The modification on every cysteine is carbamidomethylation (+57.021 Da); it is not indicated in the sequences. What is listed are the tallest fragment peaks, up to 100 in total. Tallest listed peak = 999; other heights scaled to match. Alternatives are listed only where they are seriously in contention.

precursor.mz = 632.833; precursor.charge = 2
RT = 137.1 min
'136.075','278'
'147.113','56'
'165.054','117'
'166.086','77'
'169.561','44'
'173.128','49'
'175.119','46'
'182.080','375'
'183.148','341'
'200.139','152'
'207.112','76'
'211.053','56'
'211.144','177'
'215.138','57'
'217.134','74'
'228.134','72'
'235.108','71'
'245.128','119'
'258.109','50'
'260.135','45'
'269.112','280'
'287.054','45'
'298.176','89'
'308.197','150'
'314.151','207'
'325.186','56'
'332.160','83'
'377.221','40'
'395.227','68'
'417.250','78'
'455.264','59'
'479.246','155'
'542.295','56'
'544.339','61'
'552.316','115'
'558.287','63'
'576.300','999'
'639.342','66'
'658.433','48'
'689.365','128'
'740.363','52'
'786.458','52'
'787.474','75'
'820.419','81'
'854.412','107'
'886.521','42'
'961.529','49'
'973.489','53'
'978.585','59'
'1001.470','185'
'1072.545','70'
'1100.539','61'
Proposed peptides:
- FSPIPFPPLSY (prob. 99%)
Modifications: none; Molecular formula: C65H89N11O15; Explained intensity: 67%; Bond coverage: 8 of 10; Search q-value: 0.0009; Precursor neutral mass: 1263.651 Da; Cleavage: one end was not made by the enzyme; Order not fixed by the main ion series: F1-S2, P8-L9
Annotated peaks:
136.08 Y immonium
182.08 y1
183.15 internal PI-CO
207.11 a2
211.14 internal PI
217.13 internal PF-CO
235.11 b2
245.13 internal PF
269.11 y2
298.18 internal SPI
308.20 internal PIP
314.15 b3-H2O
332.16 b3
395.23 internal SPIP
455.26 internal PIPF
479.25 y4
542.30 b5
552.32 internal PIPFP
558.29 y5-H2O
576.30 y5
689.37 b6
820.42 y7

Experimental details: Sample: Cricetulus griseus. Recorded for this sample: strain: CHO-K1 (monoclonal antibody producing); material: cells; medium: SFM-II; treatment: temperature shift to 31 °C. Proteolytic enzyme: trypsin. The measurements used Orbitrap Eclipse as the mass spectrometer and HCD for fragmentation.